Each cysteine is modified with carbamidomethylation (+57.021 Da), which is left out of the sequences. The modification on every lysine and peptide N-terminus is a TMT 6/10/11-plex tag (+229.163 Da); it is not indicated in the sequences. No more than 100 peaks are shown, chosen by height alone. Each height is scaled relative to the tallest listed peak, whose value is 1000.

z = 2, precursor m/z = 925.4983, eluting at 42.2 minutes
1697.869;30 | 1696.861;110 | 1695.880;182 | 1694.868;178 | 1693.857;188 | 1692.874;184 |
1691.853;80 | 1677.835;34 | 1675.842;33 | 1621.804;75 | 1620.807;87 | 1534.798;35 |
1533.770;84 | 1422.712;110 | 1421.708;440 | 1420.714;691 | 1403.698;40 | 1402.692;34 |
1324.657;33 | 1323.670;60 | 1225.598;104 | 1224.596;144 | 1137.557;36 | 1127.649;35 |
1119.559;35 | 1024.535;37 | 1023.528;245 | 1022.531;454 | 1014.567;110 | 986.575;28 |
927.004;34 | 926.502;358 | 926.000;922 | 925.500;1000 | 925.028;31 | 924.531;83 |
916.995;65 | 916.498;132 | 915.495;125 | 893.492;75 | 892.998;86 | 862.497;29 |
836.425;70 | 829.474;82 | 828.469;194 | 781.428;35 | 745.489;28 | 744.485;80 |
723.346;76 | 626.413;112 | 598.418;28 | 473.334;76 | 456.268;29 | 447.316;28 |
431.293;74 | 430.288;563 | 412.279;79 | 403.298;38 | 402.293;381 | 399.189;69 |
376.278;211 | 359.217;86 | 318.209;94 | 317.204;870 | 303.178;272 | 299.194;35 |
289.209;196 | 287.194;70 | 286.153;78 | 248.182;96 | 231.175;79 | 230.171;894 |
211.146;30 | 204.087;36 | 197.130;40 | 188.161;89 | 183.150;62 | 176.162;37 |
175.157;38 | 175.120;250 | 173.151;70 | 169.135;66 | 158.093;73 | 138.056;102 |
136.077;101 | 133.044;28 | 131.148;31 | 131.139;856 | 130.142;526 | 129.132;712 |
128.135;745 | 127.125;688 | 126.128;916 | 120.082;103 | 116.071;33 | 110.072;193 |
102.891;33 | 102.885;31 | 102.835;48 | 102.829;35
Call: SLPVSDSVLSGFEQR
Chance of being right: 99%
Elemental formula: C78[13C]4H133N20[15N]O27
Calculated monoisotopic mass: 1848.9784 Da
Precursor error: +2.0 ppm
Intensity explained: 82%
Bond coverage: 11 of 14
Protein match: Complement component C8 gamma chain (C8G, P07360)
Residues whose order the peaks leave open: S10-E13
Fragment matches: [(120.082, "immonium F"), (126.128, "tag reporter"), (127.125, "tag reporter"), (128.135, "tag reporter"), (129.132, "tag reporter"), (130.142, "tag reporter"), (131.139, "tag reporter"), (131.148, "tag reporter"), (158.093, "y1-NH3"), (169.135, "PV-CO internal"), (175.120, "y1"), (183.150, "LP-CO internal"), (197.130, "PV internal"), (211.146, "LP internal"), (230.171, "intact tag"), (231.175, "intact tag iso1"), (286.153, "y2-NH3"), (289.209, "a1"), (303.178, "y2"), (317.204, "b1"), (318.209, "b1 iso1"), (399.189, "PVSD internal"), (402.293, "a2"), (403.298, "a2 iso1"), (412.279, "b2-H2O"), (430.288, "b2"), (431.293, "b2 iso1"), (598.418, "a4"), (626.413, "b4"), (723.346, "y6"), (828.469, "b6"), (829.474, "b6 iso1"), (836.425, "y7"), (915.495, "b7"), (916.498, "parent-H2O++"), (916.995, "parent-H2O++ iso1"), (925.500, "parent++"), (926.000, "parent++ iso1"), (926.502, "parent++ iso2"), (927.004, "parent++ iso3"), (986.575, "a8"), (1014.567, "b8"), (1022.531, "y9"), (1023.528, "y9 iso1"), (1024.535, "y9 iso2"), (1119.559, "y10-H2O"), (1127.649, "b9"), (1137.557, "y10"), (1224.596, "y11"), (1225.598, "y11 iso1"), (1323.670, "y12"), (1402.692, "y13-H2O"), (1403.698, "y13-NH3"), (1420.714, "y13"), (1421.708, "y13 iso1"), (1422.712, "y13 iso2"), (1533.770, "y14")]

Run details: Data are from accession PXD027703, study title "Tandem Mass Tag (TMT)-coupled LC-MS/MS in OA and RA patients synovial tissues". Material from Homo sapiens was analysed. Conditions of this sample: run type: fraction series; material: synovial tissue; mixed groups: rheumatoid arthritis pools and osteoarthritis pools; extract: high pH reversed-phase peptide fraction. Enzyme: trypsin. Spectra from Q Exactive, fragmentation method HCD.